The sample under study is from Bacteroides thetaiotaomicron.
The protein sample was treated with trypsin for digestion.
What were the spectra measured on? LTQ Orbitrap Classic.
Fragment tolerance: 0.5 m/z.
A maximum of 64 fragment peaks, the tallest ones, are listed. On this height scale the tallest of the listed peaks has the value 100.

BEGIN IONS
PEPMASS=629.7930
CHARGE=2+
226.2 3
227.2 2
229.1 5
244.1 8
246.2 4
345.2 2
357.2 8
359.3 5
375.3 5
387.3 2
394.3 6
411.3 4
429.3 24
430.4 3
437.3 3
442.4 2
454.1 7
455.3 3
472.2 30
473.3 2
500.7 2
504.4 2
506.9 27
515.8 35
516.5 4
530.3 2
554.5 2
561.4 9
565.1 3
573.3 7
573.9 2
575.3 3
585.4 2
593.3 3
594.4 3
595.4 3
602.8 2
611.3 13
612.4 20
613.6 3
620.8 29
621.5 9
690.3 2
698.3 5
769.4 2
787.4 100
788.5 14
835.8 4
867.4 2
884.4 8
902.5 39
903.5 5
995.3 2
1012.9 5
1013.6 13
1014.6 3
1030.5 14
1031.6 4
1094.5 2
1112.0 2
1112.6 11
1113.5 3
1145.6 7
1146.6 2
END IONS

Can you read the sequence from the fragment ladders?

The precursor ion at m/z 629.7930 carries charge 2+, so its neutral mass is 1257.571 Da.

With water plus a proton (19.018) as the starting point, the y ladder from the C-terminus reads:
y2 246.2: +227.2 = maybe A + R, or K/Q + V, or L/I + N; order not shown
y3 375.3: +129.1 = E
y4 504.4: +129.1 = E
y5 561.4: +57.0 = G
y6 690.3: +128.9 = E
y7 787.4: +97.1 = P
y8 902.5: +115.1 = D
y9 1030.5: +128.0 = K/Q
y10 1145.6: +115.1 = D
End of the y ladder to MH+: 113.0 = L/I

From the N-terminus, the b series, with one proton (1.007) as its origin:
b2 229.1: +228.1 = maybe D + L/I, or E + V, or M + P, or N + N; order not shown
b4 472.2: +243.1 = maybe D + K/Q, or E + N, or G + W, or R + S; order not shown
b6 698.3: +226.1 = maybe E + P, or L/I + L/I; order not shown
b? 884.4: +186.1 = maybe W, or A + D, or E + G, or S + V; order not shown
b? 1112.6: +228.2 = maybe D + L/I, or E + V, or M + P, or N + N; order not shown
Last b ion to whole peptide (MH+, less water): 128.0 = K/Q

Joining the ladders at b 1112.6 and y 246.2: 99.2 = V

The peptide IDQDPEGEEVK is the match, with a theoretical mass of 1257.572 Da. The masses do not tell L from I or K from Q, so that choice is not read from the ladders.

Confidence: very high
Peaks accounted for: y7 at 787.4, y8 at 902.5, y9^2+ at 515.8, b4 at 472.2, parent-H2O^2+ at 620.8, y9-H2O^2+ at 506.9, y7 iso1 at 788.5, y9 at 1030.5, b9 or y9-NH3 at 1013.6, b10 at 1112.6, y5 at 561.4, b8 at 884.4, y10 at 1145.6, y10^2+ at 573.3, y7^2+ at 394.3, y8 iso1 at 903.5, y3 at 375.3, b6 at 698.3, b2 at 229.1, y2 at 246.2, y9 iso1 at 1031.6, b10 iso1 at 1113.5, b4 iso1 at 473.3, y6 at 690.3, y4 at 504.4, y10 iso1 at 1146.6, y7-H2O at 769.4, b10-H2O at 1094.5, b8-NH3 at 867.4